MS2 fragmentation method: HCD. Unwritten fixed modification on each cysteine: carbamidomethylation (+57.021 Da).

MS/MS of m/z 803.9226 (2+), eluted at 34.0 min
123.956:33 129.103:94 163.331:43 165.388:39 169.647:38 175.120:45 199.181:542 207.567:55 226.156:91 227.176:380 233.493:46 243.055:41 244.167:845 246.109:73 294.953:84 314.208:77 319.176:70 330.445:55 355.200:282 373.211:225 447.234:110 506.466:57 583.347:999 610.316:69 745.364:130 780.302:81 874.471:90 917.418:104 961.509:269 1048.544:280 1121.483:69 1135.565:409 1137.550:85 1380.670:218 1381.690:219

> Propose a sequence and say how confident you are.
ILSGTSSSYQPIQ(deam)PK
Posterior probability: 99%

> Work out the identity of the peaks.
y2 244.167
y3 373.211
y5 583.347
y7 874.471
y8 961.509
y9 1048.544
y10 1135.565
y13 1380.670
b2 227.176
b3 314.208
y1-H2O 129.103
y2-H2O 226.156
y3-H2O 355.200
a2 199.181
int SGT 246.109

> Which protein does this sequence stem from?
Carboxypeptidase D (CPD, O75976), residues 485 to 499.

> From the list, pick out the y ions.
y2, y3, y5, y7, y8, y9, y10 and y13.

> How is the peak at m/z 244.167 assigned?
The ion observed at m/z 244.167 is y2. It represents the last 2 residues (PK), charge 1+.